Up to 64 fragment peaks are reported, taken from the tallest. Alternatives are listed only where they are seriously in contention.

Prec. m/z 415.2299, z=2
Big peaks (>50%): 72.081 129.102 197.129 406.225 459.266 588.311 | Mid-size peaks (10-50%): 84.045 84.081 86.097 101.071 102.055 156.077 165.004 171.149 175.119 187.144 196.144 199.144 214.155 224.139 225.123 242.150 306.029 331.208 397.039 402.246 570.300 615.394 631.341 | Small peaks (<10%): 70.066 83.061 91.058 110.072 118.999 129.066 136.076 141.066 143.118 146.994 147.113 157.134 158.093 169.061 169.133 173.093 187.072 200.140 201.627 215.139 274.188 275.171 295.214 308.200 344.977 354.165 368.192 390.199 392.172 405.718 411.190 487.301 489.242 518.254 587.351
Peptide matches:
1) QLEGAGVR (0.99)
Chemical formula: C34H60N12O12 | Error: -0.1 ppm | Explained intensity: 51% | Bond coverage: 6 of 7 | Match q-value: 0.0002 | Source protein: Heme-transport protein, PhuT (phuT, Q9HV90) | Location: 102-109 | Organism: Pseudomonas aeruginosa
Matched peaks:
- Imm-V, 72.081
- Imm-E-H2O, 84.045
- Imm-L/I, 86.097
- a1, 101.071
- Imm-E, 102.055
- GA internal, 129.066
- y1-NH3, 158.093
- EG-H2O internal, 169.061
- y1, 175.119
- EG internal, 187.072
- y4++, 201.627
- a2, 214.155
- b2-H2O, 224.139
- b2-NH3, 225.123
- b2, 242.150
- y2, 274.188
- y3, 331.208
- b3-NH3, 354.165
- y4, 402.246
- parent-H2O++, 406.225
- b4-NH3, 411.190
- y5, 459.266
- y6-H2O, 570.300
- y6, 588.311
Probable second peptide in the scan: VVIQDGAK/2 at m/z 415.24, with y1 147.113, b2 199.144, y3 275.171, y4 390.199, y5 518.254, y6 631.341

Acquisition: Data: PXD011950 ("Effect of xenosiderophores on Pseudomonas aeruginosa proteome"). The sample is from Pseudomonas aeruginosa PAO1. Sample details: strain: PAO1; material: cell lysate; medium: iron-starvation medium. Proteolysis: trypsin. Instrument = Q Exactive.